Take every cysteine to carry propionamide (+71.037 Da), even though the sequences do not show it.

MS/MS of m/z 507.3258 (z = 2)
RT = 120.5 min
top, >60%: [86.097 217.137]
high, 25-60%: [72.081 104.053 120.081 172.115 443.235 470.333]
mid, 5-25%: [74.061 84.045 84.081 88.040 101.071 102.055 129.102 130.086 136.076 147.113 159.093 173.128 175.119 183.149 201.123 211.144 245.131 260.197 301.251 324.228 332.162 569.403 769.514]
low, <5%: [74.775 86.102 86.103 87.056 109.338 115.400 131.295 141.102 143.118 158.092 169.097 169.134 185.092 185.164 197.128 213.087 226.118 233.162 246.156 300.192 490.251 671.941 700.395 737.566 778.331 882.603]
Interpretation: MLSIVPLLK (0.99)
Monoisotopic mass: 1012.6355 Da | Error: +1.5 ppm | Order not shown by the fragments: P6-L7
Fragment annotation: imm(L/I) (86.097) | a_2 (217.137) | y_4 (470.333) | imm(M) (104.053) | imm(V) (72.081) | y_1-18 (129.102) | y_7 (769.514) | imm(K-17) (84.081) | b_2 (245.131) | y_2 (260.197) | internal-LS (201.123) | y_1 (147.113) | internal-PL (211.144) | y_5 (569.403) | internal-PLL (324.228) | y_1-17 (130.086) | internal-LS-28 (173.128) | internal-PL-28 (183.149) | b_3 (332.162) | y_8 (882.603) | internal-VP (197.128) | internal-VP-28 (169.134) | internal-SIV (300.192)

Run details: Experimental condition: method: Q Exactive HF. Proteins were cut into peptides with trypsin. Method used for fragmentation: HCD.